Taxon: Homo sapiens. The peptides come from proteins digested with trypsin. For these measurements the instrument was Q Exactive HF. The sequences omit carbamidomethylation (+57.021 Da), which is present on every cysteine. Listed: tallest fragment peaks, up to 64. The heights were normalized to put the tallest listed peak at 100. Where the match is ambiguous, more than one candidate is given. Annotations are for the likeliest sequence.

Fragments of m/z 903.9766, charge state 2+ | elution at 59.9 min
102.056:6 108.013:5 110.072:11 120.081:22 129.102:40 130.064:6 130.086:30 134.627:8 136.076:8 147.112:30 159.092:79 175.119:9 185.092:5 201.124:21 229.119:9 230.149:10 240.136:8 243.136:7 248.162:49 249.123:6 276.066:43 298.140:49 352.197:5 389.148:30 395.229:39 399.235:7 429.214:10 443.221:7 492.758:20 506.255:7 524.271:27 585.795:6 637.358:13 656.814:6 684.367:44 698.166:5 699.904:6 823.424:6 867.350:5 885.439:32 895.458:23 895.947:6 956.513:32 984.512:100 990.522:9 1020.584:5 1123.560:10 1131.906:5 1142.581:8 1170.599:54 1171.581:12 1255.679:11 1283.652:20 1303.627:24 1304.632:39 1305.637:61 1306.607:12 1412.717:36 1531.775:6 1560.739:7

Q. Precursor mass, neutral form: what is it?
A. (m/z − 1.00728) × 2 = 1805.939 Da.

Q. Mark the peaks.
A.
- 147.112: y1 +K
- 248.162: y2 +T
- 395.229: y3 +F
- 524.271: y4 +E
- 637.358: y5 +I
- 823.424: y6 +W
- 1123.560: y9 +SNV
- 399.235: b3 +RIE
- 684.367: b6 +GLD
- 885.439: b8 +SN
- 443.221: b8++
- 984.512: b9 +V
- 492.758: b9++
- 1170.599: b10 +W
- 585.795: b10++
- 1283.652: b11 +I
- 1412.717: b12 +E
- 129.102: y1-H2O
- 130.086: y1-NH3
- 230.149: y2-H2O
- 506.255: y4-H2O
- 956.513: a9
- 1255.679: a11
- 895.458: parent-NH3++
- 201.124: LD-CO internal
- 229.119: LD internal
- 243.136: IE internal
- 249.123: FT internal
- 429.214: WIE internal
- 102.056: immonium E
- 120.081: immonium F
- 159.092: immonium W

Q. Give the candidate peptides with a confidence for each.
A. RIEGLDSNVWIEFTK [very strong, 99%]

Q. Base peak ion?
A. mz=984.512; ion=b9; description=the first 9 residues (RIEGLDSNV), charge 1+

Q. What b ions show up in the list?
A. b3, b6, b8, b9, b10, b11 and b12.

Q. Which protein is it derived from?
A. Kynurenine--oxoglutarate transaminase 3 (KYAT3, Q6YP21), residues 44 to 58.

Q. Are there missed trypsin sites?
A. Total missed: 1 (after R1).